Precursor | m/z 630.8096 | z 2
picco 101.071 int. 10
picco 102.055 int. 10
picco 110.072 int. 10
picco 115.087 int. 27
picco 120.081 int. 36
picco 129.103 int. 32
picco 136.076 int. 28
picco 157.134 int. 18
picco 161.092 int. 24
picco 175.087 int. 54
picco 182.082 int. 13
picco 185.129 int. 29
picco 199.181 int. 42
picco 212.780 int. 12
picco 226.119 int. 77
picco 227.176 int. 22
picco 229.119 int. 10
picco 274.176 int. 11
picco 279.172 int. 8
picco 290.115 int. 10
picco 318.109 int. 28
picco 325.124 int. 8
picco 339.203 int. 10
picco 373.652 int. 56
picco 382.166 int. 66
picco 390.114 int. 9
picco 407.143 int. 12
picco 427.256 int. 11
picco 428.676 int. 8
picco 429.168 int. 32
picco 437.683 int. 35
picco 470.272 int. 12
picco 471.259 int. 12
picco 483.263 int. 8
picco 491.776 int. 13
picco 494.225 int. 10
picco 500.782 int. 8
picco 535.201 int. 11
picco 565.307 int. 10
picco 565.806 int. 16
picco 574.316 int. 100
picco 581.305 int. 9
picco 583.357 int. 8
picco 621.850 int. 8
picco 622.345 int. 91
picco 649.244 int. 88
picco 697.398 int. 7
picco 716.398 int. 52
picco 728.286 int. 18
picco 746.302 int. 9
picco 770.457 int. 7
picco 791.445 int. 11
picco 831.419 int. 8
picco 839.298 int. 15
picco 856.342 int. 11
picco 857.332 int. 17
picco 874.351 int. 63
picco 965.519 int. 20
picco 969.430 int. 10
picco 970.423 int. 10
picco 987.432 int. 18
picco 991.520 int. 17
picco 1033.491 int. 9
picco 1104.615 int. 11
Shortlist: {"QMM[Oxidation]QNPQILAA": "80%", "QM[Oxidation]MQNPQILAA": "20%"}
Too few site-determining ions to place the modification firmly.
Protein match: Nucleosome assembly protein 1-like 1 (NAP1L1, P55209); Organism: Homo sapiens; Neutral mass: 1259.605 Da
Annotated peaks for the first candidate:
picco 101.071 int. 10 "a1"
picco 102.055 int. 10 "n/a"
picco 110.072 int. 10 "n/a"
picco 115.087 int. 27 "n/a"
picco 120.081 int. 36 "n/a"
picco 129.103 int. 32 "n/a"
picco 136.076 int. 28 "n/a"
picco 157.134 int. 18 "n/a"
picco 161.092 int. 24 "y2"
picco 175.087 int. 54 "n/a"
picco 182.082 int. 13 "n/a"
picco 185.129 int. 29 "n/a"
picco 199.181 int. 42 "n/a"
picco 212.780 int. 12 "n/a"
picco 226.119 int. 77 "n/a"
picco 227.176 int. 22 "n/a"
picco 229.119 int. 10 "n/a"
picco 274.176 int. 11 "y3"
picco 279.172 int. 8 "n/a"
picco 290.115 int. 10 "n/a"
picco 318.109 int. 28 "n/a"
picco 325.124 int. 8 "n/a"
picco 339.203 int. 10 "int. PQI"
picco 373.652 int. 56 "n/a"
picco 382.166 int. 66 "n/a"
picco 390.114 int. 9 "b3-NH3"
picco 407.143 int. 12 "b3"
picco 427.256 int. 11 "n/a"
picco 428.676 int. 8 "n/a"
picco 429.168 int. 32 "n/a"
picco 437.683 int. 35 "n/a"
picco 470.272 int. 12 "n/a"
picco 471.259 int. 12 "n/a"
picco 483.263 int. 8 "n/a"
picco 491.776 int. 13 "n/a"
picco 494.225 int. 10 "n/a"
picco 500.782 int. 8 "n/a"
picco 535.201 int. 11 "b4"
picco 565.307 int. 10 "n/a"
picco 565.806 int. 16 "n/a"
picco 574.316 int. 100 "n/a"
picco 581.305 int. 9 "n/a"
picco 583.357 int. 8 "n/a"
picco 621.850 int. 8 "n/a"
picco 622.345 int. 91 "n/a"
picco 649.244 int. 88 "b5"
picco 697.398 int. 7 "n/a"
picco 716.398 int. 52 "n/a"
picco 728.286 int. 18 "b6-H2O"
picco 746.302 int. 9 "b6"
picco 770.457 int. 7 "n/a"
picco 791.445 int. 11 "n/a"
picco 831.419 int. 8 "n/a"
picco 839.298 int. 15 "n/a"
picco 856.342 int. 11 "b7-H2O"
picco 857.332 int. 17 "b7-NH3"
picco 874.351 int. 63 "b7"
picco 965.519 int. 20 "n/a"
picco 969.430 int. 10 "b8-H2O"
picco 970.423 int. 10 "b8-NH3"
picco 987.432 int. 18 "b8"
picco 991.520 int. 17 "n/a"
picco 1033.491 int. 9 "n/a"
picco 1104.615 int. 11 "n/a"
Probably mixed in: RLAEINREFL, charge 2, m/z 630.86; its peaks: y2 279.172, b4 470.272, b5 583.357, b6 697.398, y6 791.445, y8 991.520

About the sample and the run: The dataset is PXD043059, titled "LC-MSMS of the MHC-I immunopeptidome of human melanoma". organism=Homo sapiens. Experimental condition: extract: MHC class I immunoprecipitated peptides. The peptides were analyzed without enzymatic digestion. Acquired on orbitrap.